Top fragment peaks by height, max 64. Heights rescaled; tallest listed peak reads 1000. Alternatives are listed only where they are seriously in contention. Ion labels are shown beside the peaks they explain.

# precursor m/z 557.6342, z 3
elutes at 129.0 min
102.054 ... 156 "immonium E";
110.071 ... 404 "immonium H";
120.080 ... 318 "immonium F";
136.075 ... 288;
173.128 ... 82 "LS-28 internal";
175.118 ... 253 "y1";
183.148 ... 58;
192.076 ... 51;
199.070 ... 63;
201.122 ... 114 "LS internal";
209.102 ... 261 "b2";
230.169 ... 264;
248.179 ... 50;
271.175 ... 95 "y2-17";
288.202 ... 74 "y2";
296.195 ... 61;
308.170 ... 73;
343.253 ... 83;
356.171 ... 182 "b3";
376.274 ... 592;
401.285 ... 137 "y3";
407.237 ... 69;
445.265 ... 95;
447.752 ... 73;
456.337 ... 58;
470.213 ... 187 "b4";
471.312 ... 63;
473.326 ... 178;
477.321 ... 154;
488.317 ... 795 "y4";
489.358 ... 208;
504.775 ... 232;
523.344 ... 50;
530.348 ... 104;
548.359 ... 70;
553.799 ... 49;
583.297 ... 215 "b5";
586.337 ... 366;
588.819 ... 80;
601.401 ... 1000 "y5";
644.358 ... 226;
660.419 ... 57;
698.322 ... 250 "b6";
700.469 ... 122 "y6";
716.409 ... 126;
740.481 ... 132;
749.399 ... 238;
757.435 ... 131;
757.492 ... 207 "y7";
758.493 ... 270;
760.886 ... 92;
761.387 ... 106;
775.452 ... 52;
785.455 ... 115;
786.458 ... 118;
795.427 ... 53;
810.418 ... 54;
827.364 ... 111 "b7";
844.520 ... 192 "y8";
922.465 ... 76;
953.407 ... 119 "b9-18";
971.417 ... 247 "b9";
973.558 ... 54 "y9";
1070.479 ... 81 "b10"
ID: AHFNLDESGVLSLIR
Certainty: confident, 99%
Alternative assignments: -
PTMs: none
Chemical formula: C74H119N21O23
Mass error: +1.2 ppm
Intensity explained: 52%
Bonds covered: 13 of 14
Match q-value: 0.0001
Source protein: Hypoxia up-regulated protein 1 (HYOU1, A0ABI7ZPE1)
Order taken from the database: A1-H2

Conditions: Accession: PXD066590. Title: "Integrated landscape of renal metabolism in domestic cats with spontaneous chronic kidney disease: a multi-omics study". Organism: Felis catus. Proteins were cut into peptides with trypsin. Instrument = Orbitrap Fusion Lumos.